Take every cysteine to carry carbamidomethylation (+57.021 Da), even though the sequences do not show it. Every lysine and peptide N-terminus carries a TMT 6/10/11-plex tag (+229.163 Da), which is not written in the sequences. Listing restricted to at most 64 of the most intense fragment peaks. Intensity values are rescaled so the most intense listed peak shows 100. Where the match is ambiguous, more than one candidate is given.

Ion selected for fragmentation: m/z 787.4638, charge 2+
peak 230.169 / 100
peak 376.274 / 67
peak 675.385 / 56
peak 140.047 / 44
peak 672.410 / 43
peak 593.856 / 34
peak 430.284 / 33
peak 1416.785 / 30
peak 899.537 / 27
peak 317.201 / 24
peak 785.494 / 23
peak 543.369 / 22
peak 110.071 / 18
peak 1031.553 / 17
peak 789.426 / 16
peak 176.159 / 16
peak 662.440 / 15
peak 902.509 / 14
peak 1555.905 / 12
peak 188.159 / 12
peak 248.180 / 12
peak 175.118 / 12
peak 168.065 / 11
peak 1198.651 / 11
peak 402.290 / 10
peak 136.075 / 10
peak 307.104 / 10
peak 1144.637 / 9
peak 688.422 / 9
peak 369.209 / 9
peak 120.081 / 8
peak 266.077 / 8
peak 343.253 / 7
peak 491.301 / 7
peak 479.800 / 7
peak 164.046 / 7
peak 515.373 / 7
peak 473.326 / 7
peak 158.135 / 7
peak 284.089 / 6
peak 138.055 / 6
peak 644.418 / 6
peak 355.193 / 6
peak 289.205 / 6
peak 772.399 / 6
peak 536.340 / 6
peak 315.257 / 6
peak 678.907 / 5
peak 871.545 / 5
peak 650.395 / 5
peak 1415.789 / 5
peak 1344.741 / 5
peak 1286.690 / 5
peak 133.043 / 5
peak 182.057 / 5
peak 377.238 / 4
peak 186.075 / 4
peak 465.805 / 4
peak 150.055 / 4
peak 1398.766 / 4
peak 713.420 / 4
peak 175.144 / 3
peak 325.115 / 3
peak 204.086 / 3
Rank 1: SLIELNPSDK
Confidence in the match: secure
Elemental formula: C64[13C]8H122N14[15N]2O22
Calculated mass: 1572.9129 Da
Precursor error: +0.1 ppm
Matched intensity: 56%
Bonds covered: 8 of 9
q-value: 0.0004
Organism: Nematostella vectensis
Fragment ions:
cleaved tag 230.169
a1 289.205
b1 317.201
y1 376.274
a2 402.290
b2 430.284
y2 491.301
a3 515.373
b3 543.369
a4 644.418
b4 672.410
y4 675.385
y5-NH3 772.399
b5 785.494
y5 789.426
a6 871.545
b6 899.537
y6 902.509
y7 1031.553
y8 1144.637
b9 1198.651

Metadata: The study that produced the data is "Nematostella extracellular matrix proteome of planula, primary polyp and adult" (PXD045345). Organism(s): Nematostella vectensis. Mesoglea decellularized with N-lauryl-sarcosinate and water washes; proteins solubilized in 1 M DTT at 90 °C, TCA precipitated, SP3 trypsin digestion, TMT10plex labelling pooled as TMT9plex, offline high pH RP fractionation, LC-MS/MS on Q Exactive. Sample conditions: material: decellularized mesoglea (extracellular matrix). The proteins underwent trypsin digestion. Run on Q Exactive.